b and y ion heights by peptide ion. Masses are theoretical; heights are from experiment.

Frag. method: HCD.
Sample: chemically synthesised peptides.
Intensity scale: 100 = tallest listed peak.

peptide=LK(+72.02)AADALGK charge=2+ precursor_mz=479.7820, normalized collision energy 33
147.113 = 27 y1
204.134 = 36 y2
314.207 = 31 b2
317.218 = 17 y3
385.245 = 10 b3
388.255 = 19 y4
423.240 = 12 y8 2+
456.282 = 2 b4
503.282 = 10 y5
571.309 = 4 b5
574.320 = 24 y6
642.346 = 6 b6
645.357 = 100 y7
845.473 = 33 y8

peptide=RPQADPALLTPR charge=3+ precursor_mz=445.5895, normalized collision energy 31
136.589 = 1 y2 2+
175.119 = 35 y1
191.614 = 2 b3 2+
227.132 = 4 b4 2+
243.655 = 2 y4 2+
254.161 = 13 b2
272.172 = 43 y2
284.646 = 20 b5 2+
333.172 = 33 b6 2+
368.690 = 1 b7 2+
373.219 = 62 y3
382.220 = 9 b3
384.242 = 4 y7 2+
425.233 = 2 b8 2+
453.257 = 3 b4
481.775 = 1 b9 2+
486.303 = 81 y4
532.298 = 5 b10 2+
541.304 = 1 y10 2+
568.284 = 100 b5
599.388 = 71 y5
665.337 = 14 b6
670.425 = 14 y6
736.374 = 90 b7
767.477 = 6 y7
849.458 = 25 b8
962.542 = 1 b9

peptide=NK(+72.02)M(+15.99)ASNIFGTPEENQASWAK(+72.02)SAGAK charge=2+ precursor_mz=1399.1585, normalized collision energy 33
147.113 = 12 y1
218.150 = 12 y2
275.171 = 23 y3
315.166 = 100 b2
346.208 = 25 y4
433.241 = 58 y5
462.202 = 47 b3
533.239 = 38 b4
633.357 = 57 y6
704.394 = 49 y7
734.314 = 23 b6
847.398 = 35 b7
890.473 = 37 y8
977.505 = 48 y9
1048.542 = 25 y10
1176.601 = 13 y11
1645.782 = 92 y15
1803.851 = 16 y17
1950.919 = 16 y18

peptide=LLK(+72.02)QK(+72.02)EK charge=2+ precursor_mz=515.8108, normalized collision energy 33
147.113 = 16 y1
227.175 = 41 b2
276.155 = 4 y2
402.727 = 14 y5 2+
427.292 = 7 b3
459.269 = 14 y6 2+
476.271 = 26 y3
555.350 = 1 b4
604.330 = 26 y4
804.446 = 100 y5
917.530 = 33 y6

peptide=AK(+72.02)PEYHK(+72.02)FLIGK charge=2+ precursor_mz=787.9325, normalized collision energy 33
147.113 = 31 y1
204.134 = 57 y2
272.160 = 54 b2
317.218 = 24 y3
389.247 = 7 y6 2+
430.302 = 8 y4
539.308 = 16 y8 2+
577.371 = 8 y5
603.830 = 8 y9 2+
652.356 = 100 y10 2+
777.487 = 22 y6
914.546 = 23 y7
998.494 = 6 b7
1077.609 = 21 y8
1145.563 = 5 b8
1206.652 = 11 y9
1258.647 = 15 b9
1303.704 = 94 y10

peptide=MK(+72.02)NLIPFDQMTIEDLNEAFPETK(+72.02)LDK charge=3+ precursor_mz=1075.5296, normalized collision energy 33
147.113 = 9 y1
262.140 = 9 y2
332.164 = 36 b2
375.224 = 9 y3
446.207 = 62 b3
451.745 = 7 y7 2+
559.291 = 64 b4
575.340 = 15 y4
672.375 = 22 b5
676.388 = 18 y5
805.430 = 3 y6
902.483 = 100 y7
1031.523 = 4 b8
1049.551 = 36 y8
1120.589 = 24 y9
1249.631 = 8 y10
1290.622 = 3 b10
1363.674 = 10 y11
1476.758 = 9 y12
1591.785 = 6 y13
1720.828 = 5 y14

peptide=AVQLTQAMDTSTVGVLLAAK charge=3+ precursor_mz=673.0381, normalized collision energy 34
147.113 = 89 y1
171.113 = 69 b2
218.150 = 19 y2
289.187 = 30 y3
299.171 = 49 b3
412.255 = 16 b4
671.445 = 100 y7
712.399 = 14 b7
770.513 = 37 y8
871.561 = 17 y9

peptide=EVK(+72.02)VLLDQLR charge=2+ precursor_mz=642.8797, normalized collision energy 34
175.119 = 17 y1
229.118 = 7 b2
288.203 = 6 y2
416.262 = 25 y3
429.234 = 20 b3
528.303 = 2 b4
528.824 = 2 y8 2+
531.289 = 24 y4
641.387 = 1 b5
644.373 = 46 y5
757.457 = 100 y6
856.525 = 73 y7
1056.641 = 26 y8

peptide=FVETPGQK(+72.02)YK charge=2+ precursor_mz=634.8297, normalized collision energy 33
147.113 = 7 y1
247.144 = 40 b2
310.176 = 5 y2
348.190 = 2 y5 2+
376.187 = 12 b3
396.716 = 22 y6 2+
447.240 = 3 y7 2+
477.234 = 3 b4
480.245 = 1 b8 2+
510.292 = 15 y3
574.287 = 8 b5
638.351 = 3 y4
695.372 = 11 y5
792.425 = 100 y6
893.473 = 24 y7
1022.515 = 35 y8
1121.584 = 3 y9